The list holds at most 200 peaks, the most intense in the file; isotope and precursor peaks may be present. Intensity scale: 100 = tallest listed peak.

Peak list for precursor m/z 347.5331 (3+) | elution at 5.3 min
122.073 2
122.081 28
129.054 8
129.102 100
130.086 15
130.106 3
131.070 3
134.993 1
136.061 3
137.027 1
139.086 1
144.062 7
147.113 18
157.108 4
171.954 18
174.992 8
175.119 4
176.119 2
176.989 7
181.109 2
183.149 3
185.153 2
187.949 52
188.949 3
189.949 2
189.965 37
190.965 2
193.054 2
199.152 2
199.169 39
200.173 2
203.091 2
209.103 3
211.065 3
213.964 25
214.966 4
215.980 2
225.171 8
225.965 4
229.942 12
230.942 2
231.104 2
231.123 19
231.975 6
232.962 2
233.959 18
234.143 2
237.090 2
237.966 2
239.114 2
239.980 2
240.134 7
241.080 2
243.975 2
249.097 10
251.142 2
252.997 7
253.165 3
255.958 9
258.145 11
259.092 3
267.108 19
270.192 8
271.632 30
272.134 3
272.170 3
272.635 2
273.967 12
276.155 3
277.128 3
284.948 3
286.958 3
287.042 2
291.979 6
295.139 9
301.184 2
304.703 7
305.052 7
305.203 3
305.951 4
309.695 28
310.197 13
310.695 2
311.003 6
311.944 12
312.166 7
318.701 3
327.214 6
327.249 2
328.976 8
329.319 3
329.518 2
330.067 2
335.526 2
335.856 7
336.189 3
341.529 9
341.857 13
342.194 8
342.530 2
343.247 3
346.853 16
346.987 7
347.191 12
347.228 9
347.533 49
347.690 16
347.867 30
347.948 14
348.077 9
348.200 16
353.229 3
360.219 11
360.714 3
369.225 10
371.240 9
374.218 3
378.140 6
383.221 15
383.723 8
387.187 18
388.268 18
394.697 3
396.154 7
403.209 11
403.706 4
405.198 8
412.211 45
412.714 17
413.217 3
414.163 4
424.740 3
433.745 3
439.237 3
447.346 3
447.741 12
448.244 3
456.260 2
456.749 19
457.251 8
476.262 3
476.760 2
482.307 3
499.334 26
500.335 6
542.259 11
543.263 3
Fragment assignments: y_1-H2O at 129.102; y_1-NH3 at 130.086; y_1-H2O isotope at 130.106; y_1 at 147.113; b_2-NH3 at 253.165; y_2-H2O at 258.145; b_2 at 270.192; y_4++ at 271.632; y_4++ isotope at 272.134; y_4++ 2nd isotope at 272.635; y_2 at 276.155; b_5-H2O++ at 309.695; b_5-H2O++ isotope at 310.197; b_5-H2O++ 2nd isotope at 310.695; b_5++ at 318.701; precursor-H2O+++ at 341.529; precursor-NH3+++ at 341.857; precursor-NH3+++ isotope at 342.194; precursor-NH3+++ 2nd isotope at 342.530; a_3 at 343.247; precursor+++ at 347.533; precursor+++ isotope at 347.867; precursor+++ 2nd isotope at 348.200; b_3-H2O at 353.229; b_3 at 371.240; b_6-H2O++ at 374.218; internal HEE-H2O at 378.140; b_6++ at 383.221; b_6++ isotope at 383.723; y_3-H2O at 387.187; internal HEE at 396.154; y_3 at 405.198; b_7++ at 447.741; b_7++ isotope at 448.244; b_4-NH3 at 482.307; b_4 at 499.334; b_4 isotope at 500.335; y_4 at 542.259; y_4 isotope at 543.263
Top hit: RLTKHEEK [confident, 99%]
PTMs: none
Chemical formula: C44H77N15O14
Monoisotopic mass: 1039.5774 Da
Mass error: +0.0 ppm
From protein: Large ribosomal subunit protein uL29 (Rpl35, Q6ZWV7)
Location: 94-101
Neutral mass: 1039.577 Da

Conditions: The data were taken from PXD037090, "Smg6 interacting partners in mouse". The biological material was derived from Mus musculus. Sample details: material: testis lysate; treatment: immunoprecipitation with anti-SMG7. For digestion, trypsin was used. Tandem mass spectra were obtained on LTQ Orbitrap Elite by means of HCD fragmentation.